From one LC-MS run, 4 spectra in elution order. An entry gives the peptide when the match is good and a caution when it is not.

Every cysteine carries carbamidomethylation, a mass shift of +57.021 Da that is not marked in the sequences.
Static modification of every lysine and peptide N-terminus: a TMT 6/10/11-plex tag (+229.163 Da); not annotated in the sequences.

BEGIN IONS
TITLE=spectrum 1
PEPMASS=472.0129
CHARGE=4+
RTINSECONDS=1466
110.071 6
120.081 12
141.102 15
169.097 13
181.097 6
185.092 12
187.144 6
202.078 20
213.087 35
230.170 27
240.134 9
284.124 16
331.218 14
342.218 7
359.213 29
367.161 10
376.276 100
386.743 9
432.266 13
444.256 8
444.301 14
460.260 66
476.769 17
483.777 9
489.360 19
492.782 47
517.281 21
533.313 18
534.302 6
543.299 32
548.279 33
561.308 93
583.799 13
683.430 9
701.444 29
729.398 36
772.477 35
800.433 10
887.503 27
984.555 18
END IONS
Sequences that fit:
#1 TETPAATPDAET(-h2o)LK (medium)
#2 TETPAATPDAE(-h2o)TLK (very low)
These differ only in where the modification sits.
Peak assignments, taking the likeliest candidate:
| m/z | ion |
|---|---|
| 141.102 | int(PA-CO) |
| 169.097 | int(PA) |
| 185.092 | int(PD-CO) |
| 213.087 | int(PD) |
| 230.170 | intact tag |
| 240.134 | int(PAA) |
| 284.124 | int(PDA) |
| 331.218 | b1 |
| 342.218 | y4-H2O^2+ |
| 376.276 | y1 |
| 386.743 | y5^2+ |
| 432.266 | a2 |
| 444.256 | y6^2+ |
| 460.260 | b2 |
| 483.777 | y7-H2O^2+ |
| 489.360 | y2 |
| 492.782 | y7^2+ |
| 533.313 | a3 |
| 534.302 | y8-H2O^2+ |
| 561.308 | b3 |
| 683.430 | y4-H2O |
| 701.444 | y4 |
| 729.398 | b5 |
| 772.477 | y5 |
| 800.433 | b6 |
| 887.503 | y6 |
| 984.555 | y7 |

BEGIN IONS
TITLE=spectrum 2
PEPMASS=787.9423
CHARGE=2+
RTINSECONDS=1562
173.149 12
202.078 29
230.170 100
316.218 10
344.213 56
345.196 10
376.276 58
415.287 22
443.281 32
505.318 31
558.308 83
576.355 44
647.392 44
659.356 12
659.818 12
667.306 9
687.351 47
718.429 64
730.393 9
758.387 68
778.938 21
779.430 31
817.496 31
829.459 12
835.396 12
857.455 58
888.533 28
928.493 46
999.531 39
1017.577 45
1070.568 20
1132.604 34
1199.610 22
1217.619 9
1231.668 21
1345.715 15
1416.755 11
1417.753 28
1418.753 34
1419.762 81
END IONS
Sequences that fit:
#1 NVDEAVAAAEK (high)
Peak assignments:
| m/z | ion |
|---|---|
| 230.170 | intact tag |
| 316.218 | a1 |
| 344.213 | b1 |
| 376.276 | y1 |
| 415.287 | a2 |
| 443.281 | b2 |
| 505.318 | y2 |
| 558.308 | b3 |
| 576.355 | y3 |
| 647.392 | y4 |
| 659.356 | a4 |
| 687.351 | b4 |
| 718.429 | y5 |
| 730.393 | a5 |
| 758.387 | b5 |
| 778.938 | p-H2O^2+ |
| 779.430 | p-NH3^2+ |
| 817.496 | y6 |
| 829.459 | a6 |
| 857.455 | b6 |
| 888.533 | y7 |
| 928.493 | b7 |
| 999.531 | b8 |
| 1017.577 | y8 |
| 1070.568 | b9 |
| 1132.604 | y9 |
| 1199.610 | b10 |
| 1231.668 | y10 |

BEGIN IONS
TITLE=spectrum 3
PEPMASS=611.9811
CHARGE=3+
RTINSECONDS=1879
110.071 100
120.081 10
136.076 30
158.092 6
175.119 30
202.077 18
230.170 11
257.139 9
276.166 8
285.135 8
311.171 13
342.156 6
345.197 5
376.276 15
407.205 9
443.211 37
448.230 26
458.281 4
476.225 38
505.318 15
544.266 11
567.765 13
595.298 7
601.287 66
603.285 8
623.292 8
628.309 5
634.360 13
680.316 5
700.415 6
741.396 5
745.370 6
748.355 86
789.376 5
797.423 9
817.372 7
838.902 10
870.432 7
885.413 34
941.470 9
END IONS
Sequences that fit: not identified

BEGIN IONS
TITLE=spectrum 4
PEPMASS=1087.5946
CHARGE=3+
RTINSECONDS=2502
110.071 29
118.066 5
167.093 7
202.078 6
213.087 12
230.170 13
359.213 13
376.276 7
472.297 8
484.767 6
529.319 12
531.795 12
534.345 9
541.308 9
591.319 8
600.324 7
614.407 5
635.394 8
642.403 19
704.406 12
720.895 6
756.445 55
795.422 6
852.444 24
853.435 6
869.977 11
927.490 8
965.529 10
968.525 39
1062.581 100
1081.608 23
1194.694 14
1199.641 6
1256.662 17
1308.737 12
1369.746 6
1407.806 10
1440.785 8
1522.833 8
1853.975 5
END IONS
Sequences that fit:
#1 ELGLNPDILNVN(deam)GGAIALGHPLGCTGTK (high)
Peak assignments:
| m/z | ion |
|---|---|
| 110.071 | imm H |
| 213.087 | int(PD) |
| 230.170 | intact tag |
| 359.213 | b1 |
| 376.276 | y1 |
| 472.297 | b2 |
| 529.319 | b3 |
| 531.795 | y8^2+ |
| 534.345 | y3 |
| 591.319 | y9-H2O^2+ |
| 600.324 | y9^2+ |
| 614.407 | a4 |
| 635.394 | y4 |
| 642.403 | b4 |
| 720.895 | y12^2+ |
| 756.445 | b5 |
| 795.422 | y5 |
| 852.444 | y6 |
| 869.977 | y16^2+ |
| 927.490 | y17^2+ |
| 965.529 | y7 |
| 968.525 | b7 |
| 1062.581 | y8 |
| 1081.608 | b8 |
| 1194.694 | b9 |
| 1199.641 | y9 |
| 1256.662 | y10 |
| 1308.737 | b10 |
| 1369.746 | y11 |
| 1407.806 | b11 |
| 1440.785 | y12 |
| 1522.833 | b12 |
| 1853.975 | y17 |

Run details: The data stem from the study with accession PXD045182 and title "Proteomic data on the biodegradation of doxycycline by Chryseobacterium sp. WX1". The specimen is from Chryseobacterium sp. P567. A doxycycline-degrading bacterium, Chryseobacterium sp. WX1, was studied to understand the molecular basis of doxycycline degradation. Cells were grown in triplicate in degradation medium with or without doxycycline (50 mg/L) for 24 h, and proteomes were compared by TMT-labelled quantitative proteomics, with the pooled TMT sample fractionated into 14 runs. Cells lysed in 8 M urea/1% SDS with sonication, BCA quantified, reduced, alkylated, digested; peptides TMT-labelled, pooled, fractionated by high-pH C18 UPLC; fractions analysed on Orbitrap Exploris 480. Experimental condition: strain: WX1; material: cells; time: 24 h; medium: doxycycline degradation medium. Enzymatic digestion was performed using trypsin. Instrument and fragmentation method: Orbitrap Exploris 480, HCD.